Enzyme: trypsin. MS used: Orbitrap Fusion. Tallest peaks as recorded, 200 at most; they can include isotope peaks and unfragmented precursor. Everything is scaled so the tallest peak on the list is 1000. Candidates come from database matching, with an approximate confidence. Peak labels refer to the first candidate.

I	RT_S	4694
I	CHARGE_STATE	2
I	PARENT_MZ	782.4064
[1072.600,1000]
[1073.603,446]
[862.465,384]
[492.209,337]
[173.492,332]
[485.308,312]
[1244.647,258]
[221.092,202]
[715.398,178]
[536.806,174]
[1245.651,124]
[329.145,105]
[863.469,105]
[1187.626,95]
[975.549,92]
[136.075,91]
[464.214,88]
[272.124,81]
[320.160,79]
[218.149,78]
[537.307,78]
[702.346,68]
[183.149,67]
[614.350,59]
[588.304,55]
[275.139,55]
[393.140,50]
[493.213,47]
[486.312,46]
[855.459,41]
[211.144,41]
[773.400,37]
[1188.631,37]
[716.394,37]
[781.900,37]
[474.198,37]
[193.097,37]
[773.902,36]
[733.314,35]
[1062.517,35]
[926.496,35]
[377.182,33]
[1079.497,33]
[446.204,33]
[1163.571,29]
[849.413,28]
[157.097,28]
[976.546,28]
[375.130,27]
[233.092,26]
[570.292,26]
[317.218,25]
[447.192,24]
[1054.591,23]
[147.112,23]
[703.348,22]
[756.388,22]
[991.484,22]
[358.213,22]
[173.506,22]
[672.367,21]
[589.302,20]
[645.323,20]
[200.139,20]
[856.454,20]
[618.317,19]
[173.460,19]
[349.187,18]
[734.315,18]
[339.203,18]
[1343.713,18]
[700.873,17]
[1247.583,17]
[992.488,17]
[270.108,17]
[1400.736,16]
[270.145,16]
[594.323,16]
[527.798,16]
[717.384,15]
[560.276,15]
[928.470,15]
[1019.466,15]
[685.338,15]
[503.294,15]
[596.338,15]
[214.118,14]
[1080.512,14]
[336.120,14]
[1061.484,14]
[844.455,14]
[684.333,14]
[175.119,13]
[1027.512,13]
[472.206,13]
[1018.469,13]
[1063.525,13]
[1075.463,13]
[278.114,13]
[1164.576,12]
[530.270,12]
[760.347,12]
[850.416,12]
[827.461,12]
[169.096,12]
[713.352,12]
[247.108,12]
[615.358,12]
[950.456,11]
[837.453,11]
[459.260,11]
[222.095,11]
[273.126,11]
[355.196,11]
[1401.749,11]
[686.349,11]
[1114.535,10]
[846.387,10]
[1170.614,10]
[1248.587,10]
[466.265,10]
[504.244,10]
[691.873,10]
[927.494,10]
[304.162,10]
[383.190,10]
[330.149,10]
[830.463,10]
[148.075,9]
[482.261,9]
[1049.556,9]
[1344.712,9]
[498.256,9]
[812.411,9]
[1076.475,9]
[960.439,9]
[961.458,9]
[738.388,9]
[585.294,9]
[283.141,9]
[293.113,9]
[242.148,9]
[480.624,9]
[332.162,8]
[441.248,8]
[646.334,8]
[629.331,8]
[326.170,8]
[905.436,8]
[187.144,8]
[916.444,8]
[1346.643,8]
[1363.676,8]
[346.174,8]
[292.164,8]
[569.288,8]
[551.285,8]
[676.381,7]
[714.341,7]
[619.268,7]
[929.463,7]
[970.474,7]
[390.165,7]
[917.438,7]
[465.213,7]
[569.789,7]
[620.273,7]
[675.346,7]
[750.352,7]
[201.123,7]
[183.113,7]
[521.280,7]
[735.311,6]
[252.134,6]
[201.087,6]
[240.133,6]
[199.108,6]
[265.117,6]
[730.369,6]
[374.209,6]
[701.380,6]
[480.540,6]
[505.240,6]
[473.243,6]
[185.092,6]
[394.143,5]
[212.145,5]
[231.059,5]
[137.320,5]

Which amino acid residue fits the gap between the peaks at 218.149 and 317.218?
Gap of 99.069 observed, consistent with residue mass 99.068 for valine (V).

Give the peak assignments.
[(1072.600, "y10"), (1073.603, "y10 iso1"), (862.465, "y8"), (492.209, "b5"), (485.308, "y5"), (1244.647, "y12"), (221.092, "b2"), (715.398, "y7"), (536.806, "y10 2+"), (1245.651, "y12 iso1"), (329.145, "internal GVGD"), (863.469, "y8 iso1"), (1187.626, "y11"), (975.549, "y9"), (136.075, "imm(Y)"), (464.214, "a5"), (272.124, "internal VGD"), (320.160, "b3"), (218.149, "y2"), (537.307, "y10 2+ iso1"), (702.346, "b7"), (183.149, "internal PI-CO"), (614.350, "y6"), (588.304, "internal PIFTE"), (493.213, "b5 iso1"), (486.312, "y5 iso1"), (211.144, "internal PI"), (773.400, "precursor-H2O 2+"), (1188.631, "y11 iso1"), (474.198, "b5-H2O"), (193.097, "a2"), (773.902, "precursor-H2O 2+ iso1"), (377.182, "b4"), (1079.497, "b10"), (849.413, "b8"), (157.097, "internal GV"), (976.546, "y9 iso1"), (317.218, "y3"), (1054.591, "y10-H2O"), (147.112, "y1"), (703.348, "b7 iso1"), (358.213, "internal PIF"), (672.367, "y13 2+"), (589.302, "internal PIFTE iso1"), (200.139, "y2-H2O"), (349.187, "a4"), (339.203, "internal PAVA"), (1343.713, "y13"), (700.873, "y14 2+"), (1247.583, "b12"), (270.108, "internal GDP"), (1400.736, "y14"), (594.323, "y11 2+"), (527.798, "y10-H2O 2+"), (596.338, "y6-H2O"), (214.118, "internal GVG"), (1061.484, "b10-H2O"), (844.455, "y8-H2O"), (684.333, "b7-H2O"), (850.416, "b8 iso1"), (169.096, "internal PA"), (615.358, "y6 iso1"), (950.456, "b9"), (459.260, "internal PIFT"), (222.095, "b2 iso1"), (273.126, "internal VGD iso1"), (1401.749, "y14 iso1"), (1170.614, "y11-NH3"), (1248.587, "b12 iso1"), (691.873, "y14-H2O 2+"), (383.190, "internal GDPI"), (330.149, "internal GVGD iso1"), (1344.712, "y13 iso1"), (242.148, "internal AVA"), (326.170, "internal DPI"), (292.164, "a3"), (465.213, "a5 iso1"), (201.123, "y2-NH3"), (701.380, "y14 2+ iso1"), (212.145, "internal PI iso1")]

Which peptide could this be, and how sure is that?
YGVGDPIFTEPAVAK
Estimated probability: 0.99

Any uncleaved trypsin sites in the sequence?
The peptide contains none.